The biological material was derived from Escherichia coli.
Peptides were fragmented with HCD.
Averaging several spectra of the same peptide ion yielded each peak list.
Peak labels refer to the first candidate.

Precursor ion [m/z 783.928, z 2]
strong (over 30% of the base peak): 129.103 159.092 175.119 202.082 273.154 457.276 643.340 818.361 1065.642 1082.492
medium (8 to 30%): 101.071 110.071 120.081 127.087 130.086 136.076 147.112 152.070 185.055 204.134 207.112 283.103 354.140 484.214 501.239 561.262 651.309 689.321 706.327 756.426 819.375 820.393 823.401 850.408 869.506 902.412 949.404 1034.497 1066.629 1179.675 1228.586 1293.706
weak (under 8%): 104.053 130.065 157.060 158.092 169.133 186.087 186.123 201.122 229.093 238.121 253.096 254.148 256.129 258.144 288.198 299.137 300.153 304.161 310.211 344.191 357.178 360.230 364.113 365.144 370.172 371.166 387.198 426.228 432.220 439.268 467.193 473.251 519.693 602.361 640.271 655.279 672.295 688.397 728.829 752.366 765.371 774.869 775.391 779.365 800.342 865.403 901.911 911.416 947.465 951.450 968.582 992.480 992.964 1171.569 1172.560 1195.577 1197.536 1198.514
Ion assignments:
y1 +K 147.112
y2 +G 204.134
y4 +GV 360.230
y5 +P 457.276
y7 +GE 643.340
y8 +I 756.426
y9 +L 869.506
y10 +V 968.582
y11 +P 1065.642
y12 +N 1179.675
y13 +N 1293.706
y1-H2O 129.103
y1-NH3 130.086
y2-H2O 186.123
b2-H2O 256.129
b3-H2O 370.172
b4-H2O 484.214
int. PGV 254.148
int. IGE 300.153
int. PVL 310.211
y11 iso1 1066.629
Sequence: TK(co2)NNPVLIGEPGVGK
Confidence: secure
Molecular formula: C68H115N19O23
Calculated mass: 1565.8413 Da
From protein: Chaperone protein ClpB (clpB, P63284)